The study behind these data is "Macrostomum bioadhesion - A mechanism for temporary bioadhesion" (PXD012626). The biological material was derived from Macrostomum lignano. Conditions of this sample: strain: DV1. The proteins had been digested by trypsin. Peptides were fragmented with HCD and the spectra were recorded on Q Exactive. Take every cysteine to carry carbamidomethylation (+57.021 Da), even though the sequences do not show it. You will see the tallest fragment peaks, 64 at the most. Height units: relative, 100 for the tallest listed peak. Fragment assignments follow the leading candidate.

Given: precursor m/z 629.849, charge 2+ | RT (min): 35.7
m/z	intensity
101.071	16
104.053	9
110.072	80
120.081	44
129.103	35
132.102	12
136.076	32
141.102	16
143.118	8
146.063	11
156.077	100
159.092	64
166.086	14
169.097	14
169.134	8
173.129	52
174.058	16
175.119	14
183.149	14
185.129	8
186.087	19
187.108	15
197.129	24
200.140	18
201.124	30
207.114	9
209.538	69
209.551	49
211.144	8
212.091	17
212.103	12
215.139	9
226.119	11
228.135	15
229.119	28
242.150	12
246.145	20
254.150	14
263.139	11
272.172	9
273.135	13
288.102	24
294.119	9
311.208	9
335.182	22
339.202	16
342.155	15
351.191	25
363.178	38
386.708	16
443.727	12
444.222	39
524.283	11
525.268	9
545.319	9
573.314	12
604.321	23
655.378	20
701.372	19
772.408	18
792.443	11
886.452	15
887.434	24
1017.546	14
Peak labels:
mz,ion
132.102,y1 +L
246.145,y2 +N
655.378,y7
792.443,y8 +H
1017.546,y11 +PAG
242.150,b3 +AGL
339.202,b4 +P
604.321,b7 +AGH
701.372,b8 +P
351.191,b8^2
228.135,y2-18
229.119,y2-17
101.071,a2
311.208,a4
226.119,int. PAG
363.178,int. PAGH
524.283,int. PLGAAN
573.314,int. PAGHPL
110.072,imm. H
Putative IDs:
- AGLPAGHPLGAANL: high
Modifications: none; Explained intensity: 28%; Bond coverage: 7 of 13; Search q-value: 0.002; Order not fixed by the main ion series: A1-L3, A5-G6, L9-A12